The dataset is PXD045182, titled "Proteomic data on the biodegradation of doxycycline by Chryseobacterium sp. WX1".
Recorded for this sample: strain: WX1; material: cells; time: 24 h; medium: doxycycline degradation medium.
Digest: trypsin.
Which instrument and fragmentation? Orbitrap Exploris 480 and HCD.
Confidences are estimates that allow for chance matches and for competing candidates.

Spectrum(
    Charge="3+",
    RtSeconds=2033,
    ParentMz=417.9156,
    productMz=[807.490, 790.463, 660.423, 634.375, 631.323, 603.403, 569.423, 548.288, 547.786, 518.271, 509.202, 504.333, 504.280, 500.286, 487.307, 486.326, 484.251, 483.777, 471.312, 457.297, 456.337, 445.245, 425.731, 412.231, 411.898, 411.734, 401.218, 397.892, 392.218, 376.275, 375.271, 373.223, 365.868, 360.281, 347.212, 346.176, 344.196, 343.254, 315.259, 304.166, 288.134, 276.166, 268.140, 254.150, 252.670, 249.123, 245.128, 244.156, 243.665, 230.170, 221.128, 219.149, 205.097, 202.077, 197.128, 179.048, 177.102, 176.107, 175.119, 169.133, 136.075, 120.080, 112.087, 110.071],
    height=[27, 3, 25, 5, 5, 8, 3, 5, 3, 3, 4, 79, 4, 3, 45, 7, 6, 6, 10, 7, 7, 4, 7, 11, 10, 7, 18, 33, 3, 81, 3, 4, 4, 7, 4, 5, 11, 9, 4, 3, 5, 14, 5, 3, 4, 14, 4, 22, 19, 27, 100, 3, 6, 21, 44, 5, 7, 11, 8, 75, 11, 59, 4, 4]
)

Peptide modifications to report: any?
The answer is yes: a TMT 6/10/11-plex tag on K9.

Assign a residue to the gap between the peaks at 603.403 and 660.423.
The difference is 57.020, which corresponds to glycine (G), residue mass 57.021.

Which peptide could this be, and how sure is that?
TFPVFGVQK(tmt)
Confidence in the match: secure, 99%
Next best: none

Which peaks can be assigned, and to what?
[(120.080, "F immonium"), (169.133, "internal PV-CO"), (177.102, "internal FG-CO"), (197.128, "internal PV"), (205.097, "internal FG"), (221.128, "a2"), (230.170, "cleaved tag"), (244.156, "y2-NH3++"), (245.128, "internal FP"), (249.123, "b2"), (252.670, "y2++"), (304.166, "internal VFG"), (344.196, "internal FPV"), (346.176, "b3"), (376.275, "y1"), (401.218, "internal PVFG"), (445.245, "b4"), (486.326, "y2-H2O"), (487.307, "y2-NH3"), (500.286, "internal PVFGV"), (504.333, "y2"), (603.403, "y3"), (631.323, "b6-H2O"), (660.423, "y4"), (790.463, "y5-NH3"), (807.490, "y5")]

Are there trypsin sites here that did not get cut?
Missed cleavages: none.